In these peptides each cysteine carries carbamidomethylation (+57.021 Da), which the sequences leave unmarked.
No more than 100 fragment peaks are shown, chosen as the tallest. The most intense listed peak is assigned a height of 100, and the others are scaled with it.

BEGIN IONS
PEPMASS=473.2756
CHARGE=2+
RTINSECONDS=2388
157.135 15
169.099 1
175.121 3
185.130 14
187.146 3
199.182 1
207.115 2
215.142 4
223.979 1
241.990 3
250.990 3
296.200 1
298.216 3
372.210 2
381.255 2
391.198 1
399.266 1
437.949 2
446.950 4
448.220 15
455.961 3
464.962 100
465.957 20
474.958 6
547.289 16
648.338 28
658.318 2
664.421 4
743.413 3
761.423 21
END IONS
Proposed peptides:
#1 ALLTVGSER, very high
Elemental formula: C40H72N12O14
Calculated mass: 944.5291 Da
Share of listed intensity explained: 46%
Protein: Calcium homeostasis modulator protein 5 (CALHM5, Q8N5C1)
Location: 24-32
Precursor neutral mass: 944.537 Da
Residues whose order the peaks leave open: A1-L2, S7-E8
Identified fragments:
157.135	a2
175.121	y1
185.130	b2
187.146	internal LT-CO
215.142	internal LT
298.216	b3
372.210	y7-H2O++
381.255	b4-H2O
391.198	y3
399.266	b4
448.220	y4
547.289	y5
648.338	y6
743.413	y7-H2O
761.423	y7

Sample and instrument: Source organism: Homo sapiens. Fragmentation = HCD.